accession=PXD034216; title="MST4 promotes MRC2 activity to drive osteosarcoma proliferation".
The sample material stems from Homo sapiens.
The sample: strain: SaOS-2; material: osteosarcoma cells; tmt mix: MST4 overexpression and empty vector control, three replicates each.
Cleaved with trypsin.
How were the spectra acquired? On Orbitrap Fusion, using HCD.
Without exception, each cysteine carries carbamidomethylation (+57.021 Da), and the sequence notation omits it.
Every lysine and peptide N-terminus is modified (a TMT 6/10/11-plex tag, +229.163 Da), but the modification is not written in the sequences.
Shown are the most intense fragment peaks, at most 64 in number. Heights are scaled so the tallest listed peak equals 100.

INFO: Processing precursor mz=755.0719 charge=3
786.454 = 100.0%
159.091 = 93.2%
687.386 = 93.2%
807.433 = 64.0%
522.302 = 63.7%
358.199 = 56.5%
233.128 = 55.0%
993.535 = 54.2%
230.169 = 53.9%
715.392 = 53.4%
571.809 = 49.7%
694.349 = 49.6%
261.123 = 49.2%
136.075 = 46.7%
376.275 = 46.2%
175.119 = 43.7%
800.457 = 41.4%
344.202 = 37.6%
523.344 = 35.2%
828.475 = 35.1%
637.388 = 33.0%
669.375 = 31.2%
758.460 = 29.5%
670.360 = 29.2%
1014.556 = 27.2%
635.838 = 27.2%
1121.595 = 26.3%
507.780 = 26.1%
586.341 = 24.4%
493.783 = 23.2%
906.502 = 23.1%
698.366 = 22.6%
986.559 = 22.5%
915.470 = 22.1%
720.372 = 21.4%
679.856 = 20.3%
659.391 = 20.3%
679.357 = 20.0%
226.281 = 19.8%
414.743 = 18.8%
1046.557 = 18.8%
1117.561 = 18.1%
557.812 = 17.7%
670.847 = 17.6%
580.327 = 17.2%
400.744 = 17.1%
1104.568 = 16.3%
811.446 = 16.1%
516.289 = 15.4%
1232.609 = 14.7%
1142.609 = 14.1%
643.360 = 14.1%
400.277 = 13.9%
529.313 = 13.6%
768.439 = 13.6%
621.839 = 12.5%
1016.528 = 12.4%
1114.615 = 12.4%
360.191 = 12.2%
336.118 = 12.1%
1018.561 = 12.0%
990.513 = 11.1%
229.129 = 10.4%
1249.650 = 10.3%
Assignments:
ion	m/z
imm Y	136.075
imm W	159.091
y1	175.119
y2-NH3	229.129
cleaved tag	230.169
internal-GDY	336.118
b4++	358.199
b5++	414.743
b6++	507.780
y4	522.302
b7++	571.809
b8++	635.838
b9-NH3++	670.847
b9++	679.357
b9++ M+1	679.856
y6	694.349
b4-NH3	698.366
b4	715.392
b10-NH3++	720.372
y7	807.433
b5-NH3	811.446
b5	828.475
y8	906.502
a6	986.559
y9	993.535
b6	1014.556
y10-NH3	1104.568
a7	1114.615
y10	1121.595
b7	1142.609
y11	1249.650
Possible identities:
1. RAEEIWQQSVIGDYLAR | 99%
Modifications: only the fixed ones; Matched intensity: 53%; Backbone bonds with an ion: 10 of 16; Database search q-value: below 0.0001; From protein: Nucleolar transcription factor 1 (UBTF, P17480); Location: 487-503; Measured neutral mass: 2262.194 Da; Stretches of unproven order: R1-E4, G12-D13, Y14-A16